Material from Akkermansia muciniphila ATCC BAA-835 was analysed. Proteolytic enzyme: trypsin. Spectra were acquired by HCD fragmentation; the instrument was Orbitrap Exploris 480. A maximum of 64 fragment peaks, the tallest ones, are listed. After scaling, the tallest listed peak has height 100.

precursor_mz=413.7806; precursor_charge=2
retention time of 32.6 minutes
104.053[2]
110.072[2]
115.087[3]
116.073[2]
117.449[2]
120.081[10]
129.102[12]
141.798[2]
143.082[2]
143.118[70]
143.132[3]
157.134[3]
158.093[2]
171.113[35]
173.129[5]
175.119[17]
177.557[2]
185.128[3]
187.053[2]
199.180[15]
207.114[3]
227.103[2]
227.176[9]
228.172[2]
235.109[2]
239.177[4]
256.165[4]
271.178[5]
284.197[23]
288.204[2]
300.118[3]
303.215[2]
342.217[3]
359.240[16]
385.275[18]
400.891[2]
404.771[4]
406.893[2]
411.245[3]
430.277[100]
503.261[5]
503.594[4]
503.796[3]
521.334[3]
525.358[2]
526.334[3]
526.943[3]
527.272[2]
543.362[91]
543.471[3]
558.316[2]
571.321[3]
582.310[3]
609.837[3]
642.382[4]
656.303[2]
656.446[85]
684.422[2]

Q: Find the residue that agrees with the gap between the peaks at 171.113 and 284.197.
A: The gap amounts to 113.084; the matching residue is leucine or isoleucine (L/I) at residue mass 113.084.

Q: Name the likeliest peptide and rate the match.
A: GILLAALR
Chance of being right: 99%

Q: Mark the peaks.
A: 175.119: y1 | 288.204: y2 | 359.240: y3 | 430.277: y4 | 543.362: y5 | 656.446: y6 | 171.113: b2 | 284.197: b3 | 158.093: y1-NH3 | 271.178: y2-NH3 | 342.217: y3-NH3 | 526.334: y5-NH3 | 143.118: a2 | 404.771: precursor-H2O²⁺ | 115.087: int AA-CO | 143.082: int AA | 157.134: int LA-CO | 185.128: int LA | 199.180: int IL-CO | 227.176: int IL | 256.165: int LAA